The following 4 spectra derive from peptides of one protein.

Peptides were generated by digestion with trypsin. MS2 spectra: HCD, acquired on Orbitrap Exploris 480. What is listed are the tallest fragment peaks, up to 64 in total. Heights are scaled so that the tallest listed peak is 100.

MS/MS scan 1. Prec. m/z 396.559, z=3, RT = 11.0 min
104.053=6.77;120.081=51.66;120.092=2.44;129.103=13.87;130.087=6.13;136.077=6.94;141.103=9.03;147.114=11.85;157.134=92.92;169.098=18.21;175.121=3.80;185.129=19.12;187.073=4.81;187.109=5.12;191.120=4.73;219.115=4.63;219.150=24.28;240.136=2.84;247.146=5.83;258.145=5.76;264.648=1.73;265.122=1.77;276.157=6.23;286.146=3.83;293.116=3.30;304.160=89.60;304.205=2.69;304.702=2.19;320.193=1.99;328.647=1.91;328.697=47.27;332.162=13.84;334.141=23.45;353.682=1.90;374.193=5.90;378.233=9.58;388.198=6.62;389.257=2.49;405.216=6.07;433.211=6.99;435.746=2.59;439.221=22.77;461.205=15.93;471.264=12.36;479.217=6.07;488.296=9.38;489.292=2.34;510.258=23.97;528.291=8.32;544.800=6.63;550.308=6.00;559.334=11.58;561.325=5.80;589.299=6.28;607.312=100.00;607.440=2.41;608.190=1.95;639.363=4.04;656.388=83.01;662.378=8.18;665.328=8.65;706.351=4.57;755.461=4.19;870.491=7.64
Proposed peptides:
1. VFADVPAGQRK (99%)
Peaks accounted for:
104.053=6.77 <?>;120.081=51.66 <immonium F>;120.092=2.44 <?>;129.103=13.87 <y1-H2O>;130.087=6.13 <y1-NH3>;136.077=6.94 <?>;141.103=9.03 <?>;147.114=11.85 <y1>;157.134=92.92 <?>;169.098=18.21 <?>;175.121=3.80 <?>;185.129=19.12 <?>;187.073=4.81 <?>;187.109=5.12 <?>;191.120=4.73 <?>;219.115=4.63 <?>;219.150=24.28 <a2>;240.136=2.84 <?>;247.146=5.83 <b2>;258.145=5.76 <?>;264.648=1.73 <?>;265.122=1.77 <?>;276.157=6.23 <?>;286.146=3.83 <?>;293.116=3.30 <?>;304.160=89.60 <?>;304.205=2.69 <?>;304.702=2.19 <?>;320.193=1.99 <?>;328.647=1.91 <?>;328.697=47.27 <y6^2>;332.162=13.84 <?>;334.141=23.45 <int. FAD>;353.682=1.90 <?>;374.193=5.90 <?>;378.233=9.58 <y7^2>;388.198=6.62 <?>;389.257=2.49 <?>;405.216=6.07 <a4>;433.211=6.99 <b4>;435.746=2.59 <y8^2>;439.221=22.77 <?>;461.205=15.93 <?>;471.264=12.36 <y9^2>;479.217=6.07 <?>;488.296=9.38 <y4>;489.292=2.34 <?>;510.258=23.97 <?>;528.291=8.32 <?>;544.800=6.63 <y10^2>;550.308=6.00 <?>;559.334=11.58 <y5>;561.325=5.80 <?>;589.299=6.28 <?>;607.312=100.00 <?>;607.440=2.41 <?>;608.190=1.95 <?>;639.363=4.04 <y6-NH3>;656.388=83.01 <y6>;662.378=8.18 <?>;665.328=8.65 <?>;706.351=4.57 <?>;755.461=4.19 <y7>;870.491=7.64 <y8>

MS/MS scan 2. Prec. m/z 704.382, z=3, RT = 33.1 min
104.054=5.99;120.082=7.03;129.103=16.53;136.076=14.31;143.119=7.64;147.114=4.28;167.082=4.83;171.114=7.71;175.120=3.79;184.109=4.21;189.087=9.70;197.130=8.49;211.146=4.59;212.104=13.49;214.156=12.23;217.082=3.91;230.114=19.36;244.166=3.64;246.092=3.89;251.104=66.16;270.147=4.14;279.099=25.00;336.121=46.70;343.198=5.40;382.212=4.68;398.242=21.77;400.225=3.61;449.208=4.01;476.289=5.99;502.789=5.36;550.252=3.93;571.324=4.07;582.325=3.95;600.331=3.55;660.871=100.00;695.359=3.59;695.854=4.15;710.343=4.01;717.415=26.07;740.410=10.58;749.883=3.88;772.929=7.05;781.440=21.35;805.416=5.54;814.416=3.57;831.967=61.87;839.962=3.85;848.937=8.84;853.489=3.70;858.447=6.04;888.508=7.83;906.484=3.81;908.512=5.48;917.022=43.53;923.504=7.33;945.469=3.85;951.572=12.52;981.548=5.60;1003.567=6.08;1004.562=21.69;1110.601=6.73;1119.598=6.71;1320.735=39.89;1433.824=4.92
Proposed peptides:
1. DYGLTQIPIEQLGREPGPK (99%)
Peaks accounted for:
104.054=5.99 <?>;120.082=7.03 <?>;129.103=16.53 <y1-H2O>;136.076=14.31 <immonium Y>;143.119=7.64 <int. GL-CO>;147.114=4.28 <y1>;167.082=4.83 <?>;171.114=7.71 <int. GL>;175.120=3.79 <?>;184.109=4.21 <?>;189.087=9.70 <?>;197.130=8.49 <?>;211.146=4.59 <int. IP>;212.104=13.49 <int. TQ-H2O>;214.156=12.23 <?>;217.082=3.91 <?>;230.114=19.36 <int. TQ>;244.166=3.64 <y2>;246.092=3.89 <?>;251.104=66.16 <a2>;270.147=4.14 <?>;279.099=25.00 <b2>;336.121=46.70 <b3>;343.198=5.40 <int. LTQ>;382.212=4.68 <?>;398.242=21.77 <y4>;400.225=3.61 <?>;449.208=4.01 <b4>;476.289=5.99 <?>;502.789=5.36 <?>;550.252=3.93 <b5>;571.324=4.07 <?>;582.325=3.95 <?>;600.331=3.55 <?>;660.871=100.00 <y12^2>;695.359=3.59 <?>;695.854=4.15 <?>;710.343=4.01 <?>;717.415=26.07 <y13^2>;740.410=10.58 <y7>;749.883=3.88 <?>;772.929=7.05 <y14-NH3^2>;781.440=21.35 <y14^2>;805.416=5.54 <?>;814.416=3.57 <?>;831.967=61.87 <y15^2>;839.962=3.85 <?>;848.937=8.84 <b15-NH3^2>;853.489=3.70 <y8>;858.447=6.04 <?>;888.508=7.83 <y16^2>;906.484=3.81 <?>;908.512=5.48 <y17-NH3^2>;917.022=43.53 <y17^2>;923.504=7.33 <?>;945.469=3.85 <?>;951.572=12.52 <?>;981.548=5.60 <y9>;1003.567=6.08 <?>;1004.562=21.69 <?>;1110.601=6.73 <y10>;1119.598=6.71 <?>;1320.735=39.89 <y12>;1433.824=4.92 <y13>

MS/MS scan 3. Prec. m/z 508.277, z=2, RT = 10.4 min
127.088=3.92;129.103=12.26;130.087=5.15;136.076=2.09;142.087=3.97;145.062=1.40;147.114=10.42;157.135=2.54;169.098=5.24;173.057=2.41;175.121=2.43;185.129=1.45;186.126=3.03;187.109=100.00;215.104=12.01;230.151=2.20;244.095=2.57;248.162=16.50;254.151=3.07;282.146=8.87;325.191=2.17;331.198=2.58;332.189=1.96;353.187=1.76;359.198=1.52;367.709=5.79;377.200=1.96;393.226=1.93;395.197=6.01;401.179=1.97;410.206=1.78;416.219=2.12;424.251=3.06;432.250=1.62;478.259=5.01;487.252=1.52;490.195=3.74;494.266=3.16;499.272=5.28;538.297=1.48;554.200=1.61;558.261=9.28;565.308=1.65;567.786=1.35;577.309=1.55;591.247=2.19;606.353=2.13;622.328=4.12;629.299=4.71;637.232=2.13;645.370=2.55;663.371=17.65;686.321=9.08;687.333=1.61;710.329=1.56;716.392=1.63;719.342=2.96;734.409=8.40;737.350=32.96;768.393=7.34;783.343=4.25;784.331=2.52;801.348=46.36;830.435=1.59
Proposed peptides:
1. [-17.0265]-QGLAGKTETK (99%)
Peaks accounted for:
127.088=3.92 <?>;129.103=12.26 <y1-H2O>;130.087=5.15 <y1-NH3>;136.076=2.09 <?>;142.087=3.97 <?>;145.062=1.40 <?>;147.114=10.42 <y1>;157.135=2.54 <?>;169.098=5.24 <?>;173.057=2.41 <?>;175.121=2.43 <?>;185.129=1.45 <?>;186.126=3.03 <?>;187.109=100.00 <?>;215.104=12.01 <?>;230.151=2.20 <y2-H2O>;244.095=2.57 <?>;248.162=16.50 <y2>;254.151=3.07 <a3>;282.146=8.87 <b3>;325.191=2.17 <a4>;331.198=2.58 <?>;332.189=1.96 <y6^2>;353.187=1.76 <b4>;359.198=1.52 <y3-H2O>;367.709=5.79 <y7^2>;377.200=1.96 <?>;393.226=1.93 <?>;395.197=6.01 <?>;401.179=1.97 <?>;410.206=1.78 <b5>;416.219=2.12 <int. GKTE>;424.251=3.06 <y8^2>;432.250=1.62 <?>;478.259=5.01 <y4>;487.252=1.52 <?>;490.195=3.74 <?>;494.266=3.16 <?>;499.272=5.28 <parent-H2O^2>;538.297=1.48 <b6>;554.200=1.61 <?>;558.261=9.28 <?>;565.308=1.65 <?>;567.786=1.35 <?>;577.309=1.55 <?>;591.247=2.19 <?>;606.353=2.13 <y5>;622.328=4.12 <b7-NH3>;629.299=4.71 <?>;637.232=2.13 <?>;645.370=2.55 <?>;663.371=17.65 <y6>;686.321=9.08 <?>;687.333=1.61 <?>;710.329=1.56 <?>;716.392=1.63 <y7-H2O>;719.342=2.96 <?>;734.409=8.40 <y7>;737.350=32.96 <?>;768.393=7.34 <b8>;783.343=4.25 <?>;784.331=2.52 <?>;801.348=46.36 <?>;830.435=1.59 <?>
Probable co-eluting peptide: DVDGAYM[+15.9949]TK/2 at m/z 508.23, with 215.104 is b2; 395.197 is y3; 558.261 is y4; 629.299 is y5; 686.321 is y6; 801.348 is y7

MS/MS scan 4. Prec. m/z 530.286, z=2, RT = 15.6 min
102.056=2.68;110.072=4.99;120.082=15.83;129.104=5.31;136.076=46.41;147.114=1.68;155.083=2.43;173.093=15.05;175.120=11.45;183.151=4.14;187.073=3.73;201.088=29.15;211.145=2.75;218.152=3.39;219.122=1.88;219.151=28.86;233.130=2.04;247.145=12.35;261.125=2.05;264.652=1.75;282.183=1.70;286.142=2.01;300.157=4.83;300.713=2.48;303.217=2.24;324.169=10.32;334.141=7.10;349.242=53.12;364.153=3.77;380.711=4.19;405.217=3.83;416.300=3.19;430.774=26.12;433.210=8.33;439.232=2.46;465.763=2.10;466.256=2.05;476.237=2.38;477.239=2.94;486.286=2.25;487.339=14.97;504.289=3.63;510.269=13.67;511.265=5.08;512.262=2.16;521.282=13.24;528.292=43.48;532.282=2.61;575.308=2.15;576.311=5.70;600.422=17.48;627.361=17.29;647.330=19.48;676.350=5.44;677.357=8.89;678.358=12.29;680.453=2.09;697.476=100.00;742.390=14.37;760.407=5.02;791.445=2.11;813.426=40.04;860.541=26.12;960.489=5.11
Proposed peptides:
1. VFADVPAGQR (99%)
Peaks accounted for:
102.056=2.68 <?>;110.072=4.99 <?>;120.082=15.83 <immonium F>;129.104=5.31 <?>;136.076=46.41 <?>;147.114=1.68 <?>;155.083=2.43 <?>;173.093=15.05 <?>;175.120=11.45 <y1>;183.151=4.14 <?>;187.073=3.73 <?>;201.088=29.15 <?>;211.145=2.75 <?>;218.152=3.39 <?>;219.122=1.88 <?>;219.151=28.86 <a2>;233.130=2.04 <?>;247.145=12.35 <b2>;261.125=2.05 <?>;264.652=1.75 <y5^2>;282.183=1.70 <?>;286.142=2.01 <int. ADV>;300.157=4.83 <?>;300.713=2.48 <?>;303.217=2.24 <?>;324.169=10.32 <?>;334.141=7.10 <int. FAD>;349.242=53.12 <?>;364.153=3.77 <?>;380.711=4.19 <?>;405.217=3.83 <a4>;416.300=3.19 <?>;430.774=26.12 <?>;433.210=8.33 <b4>;439.232=2.46 <?>;465.763=2.10 <?>;466.256=2.05 <?>;476.237=2.38 <?>;477.239=2.94 <?>;486.286=2.25 <?>;487.339=14.97 <?>;504.289=3.63 <?>;510.269=13.67 <?>;511.265=5.08 <y5-NH3>;512.262=2.16 <?>;521.282=13.24 <parent-H2O^2>;528.292=43.48 <y5>;532.282=2.61 <b5>;575.308=2.15 <?>;576.311=5.70 <?>;600.422=17.48 <?>;627.361=17.29 <y6>;647.330=19.48 <?>;676.350=5.44 <?>;677.357=8.89 <?>;678.358=12.29 <?>;680.453=2.09 <?>;697.476=100.00 <?>;742.390=14.37 <y7>;760.407=5.02 <?>;791.445=2.11 <?>;813.426=40.04 <y8>;860.541=26.12 <?>;960.489=5.11 <y9>
Probable co-eluting peptide: AEYPLAIKR/2 at m/z 530.81, with 201.088 is b2; 303.217 is y2; 364.153 is b3; 416.300 is y3; 487.339 is y4; 600.422 is y5; 697.476 is y6; 860.541 is y7

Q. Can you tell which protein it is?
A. ABC transporter substrate-binding protein (C3Y92_12430, A0A4P6HMP0, Solidesulfovibrio carbinolicus).

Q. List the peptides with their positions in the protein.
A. VFADVPAGQR (200-209), VFADVPAGQRK (200-210), DYGLTQIPIEQLGREPGPK (224-242), QGLAGKTETK (304-313).

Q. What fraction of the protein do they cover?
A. Together they cover 40 out of 313 residues (13%).